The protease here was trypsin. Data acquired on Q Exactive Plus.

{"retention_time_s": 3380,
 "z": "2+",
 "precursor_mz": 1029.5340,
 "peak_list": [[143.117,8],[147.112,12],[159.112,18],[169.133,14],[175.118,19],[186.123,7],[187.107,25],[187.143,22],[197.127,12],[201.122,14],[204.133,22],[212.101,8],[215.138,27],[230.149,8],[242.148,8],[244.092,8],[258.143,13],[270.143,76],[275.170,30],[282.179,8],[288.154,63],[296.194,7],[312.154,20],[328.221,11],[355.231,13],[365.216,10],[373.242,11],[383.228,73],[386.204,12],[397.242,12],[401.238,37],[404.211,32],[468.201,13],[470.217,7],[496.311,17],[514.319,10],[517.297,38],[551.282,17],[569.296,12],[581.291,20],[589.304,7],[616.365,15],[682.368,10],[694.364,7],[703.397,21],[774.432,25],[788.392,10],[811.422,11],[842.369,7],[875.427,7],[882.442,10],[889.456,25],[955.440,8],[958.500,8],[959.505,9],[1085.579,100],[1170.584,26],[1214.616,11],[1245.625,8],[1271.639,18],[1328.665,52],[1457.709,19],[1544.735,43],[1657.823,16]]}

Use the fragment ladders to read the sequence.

In neutral form, the 2+ precursor at m/z 1029.5340 has a mass of 2057.053 Da.

y ions, from the C-terminus, starting at water plus a proton (19.018):
y1 147.112: +128.094 = K
y2 204.133: +57.021 = G
y3 275.170: +71.037 = A
y4 404.211: +129.041 = E
y5 517.297: +113.086 = L/I
y6 616.365: +99.068 = V
y7 703.397: +87.032 = S
y8 774.432: +71.035 = A
y9 889.456: +115.024 = D
y11 1085.579: +196.123 = possibly P + V (order not shown)
y12 1214.616: +129.037 = E
y13 1271.639: +57.023 = G
y14 1328.665: +57.026 = G
y15 1457.709: +129.044 = E
y16 1544.735: +87.026 = S
y17 1657.823: +113.088 = L/I
Intact peptide (MH+) less the final y ion: 400.24 = residues not identified by this step

The b series is read from the N-terminus and starts from a proton (1.007):
b2 187.107: +186.100 = possibly S + V (order not shown)
b3 288.154: +101.047 = T
b4 401.238: +113.084 = L/I
b5 514.319: +113.081 = L/I

These singly charged ions give only part of the sequence: <186.100>TLLSEGGE<196.123>DASVLEAGK. Any L could be I.

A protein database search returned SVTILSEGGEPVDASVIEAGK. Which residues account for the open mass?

SV weighs 186.100, for the gap of 186.100.
PV weighs 196.121, for the gap of 196.123.
Total: 2057.053 Da calculated, 2057.053 Da from the precursor.

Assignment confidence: 99%
Peak annotations: {"y(1)": 147.112, "a(2)": 159.112, "int(PV-CO)": 169.133, "y(2)-H2O": 186.123, "b(2)": 187.107, "int(TI-CO)": 187.143, "int(PV)": 197.127, "int(VT)": 201.122, "y(2)": 204.133, "int(TI)": 215.138, "int(EGG)": 244.092, "y(3)-NH3": 258.143, "b(3)-H2O": 270.143, "y(3)": 275.170, "b(3)": 288.154, "int(PVD)": 312.154, "int(TIL)": 328.221, "a(4)": 373.242, "b(4)-H2O": 383.228, "y(4)-H2O": 386.204, "b(4)": 401.238, "y(4)": 404.211, "b(5)-H2O": 496.311, "b(5)": 514.319, "y(5)": 517.297, "y(6)": 616.365, "y(7)": 703.397, "y(8)": 774.432, "y(9)": 889.456, "y(11)": 1085.579, "y(12)": 1214.616, "y(13)": 1271.639, "y(14)": 1328.665, "y(15)": 1457.709, "y(16)": 1544.735, "y(17)": 1657.823}